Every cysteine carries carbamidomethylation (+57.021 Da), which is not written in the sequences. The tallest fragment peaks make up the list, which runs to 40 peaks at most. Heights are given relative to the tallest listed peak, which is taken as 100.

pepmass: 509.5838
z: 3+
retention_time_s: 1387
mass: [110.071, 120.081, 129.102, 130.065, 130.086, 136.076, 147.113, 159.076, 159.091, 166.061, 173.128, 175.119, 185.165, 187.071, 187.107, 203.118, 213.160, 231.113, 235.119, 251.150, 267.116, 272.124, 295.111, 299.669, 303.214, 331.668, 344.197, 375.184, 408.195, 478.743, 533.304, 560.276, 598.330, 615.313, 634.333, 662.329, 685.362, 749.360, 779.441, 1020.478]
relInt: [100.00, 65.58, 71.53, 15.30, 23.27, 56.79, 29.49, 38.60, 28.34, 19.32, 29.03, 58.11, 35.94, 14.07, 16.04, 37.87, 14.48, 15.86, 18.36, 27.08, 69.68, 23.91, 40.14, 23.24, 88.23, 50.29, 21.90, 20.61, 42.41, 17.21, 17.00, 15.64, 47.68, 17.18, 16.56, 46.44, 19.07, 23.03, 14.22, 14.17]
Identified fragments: 120.081 Imm-F, 175.119 y1, 231.113 b2-CH4SO, 267.116 a2, 272.124 internal VGD, 295.111 b2, 299.669 y5-CH4SO++, 303.214 y2, 331.668 y5++, 344.197 b3-CH4SO, 375.184 y6++, 408.195 b3, 560.276 y10++, 598.330 y5-CH4SO, 615.313 b6-CH4SO, 662.329 y5, 685.362 y6-CH4SO, 749.360 y6, 1020.478 y9
Proposed sequence: M(ox)FLVGDVSPM(ox)DKR, 99%
Modifications: oxidation on M1 and oxidation on M10 | Molecular formula: C65H107N17O21S2 | Calculated mass: 1525.7269 Da | Precursor error: +1.8 ppm | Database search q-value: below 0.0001 | Source protein: Methionine aminopeptidase (map, B6EK58) | Species: Aliivibrio salmonicida | Precursor neutral mass: 1525.730 Da | Residues whose order the peaks leave open: M1-F2, G5-V7, P9-D11

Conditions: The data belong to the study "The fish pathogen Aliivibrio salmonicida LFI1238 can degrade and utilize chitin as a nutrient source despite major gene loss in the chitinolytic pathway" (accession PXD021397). Taxon: Aliivibrio salmonicida LFI1238. Recorded for this sample: strain: LFI1238; medium: minimal medium with 1% beta-chitin as sole carbon source; time: mid-exponential phase. Digestion enzyme: trypsin. How were the spectra acquired? On Q Exactive, using HCD.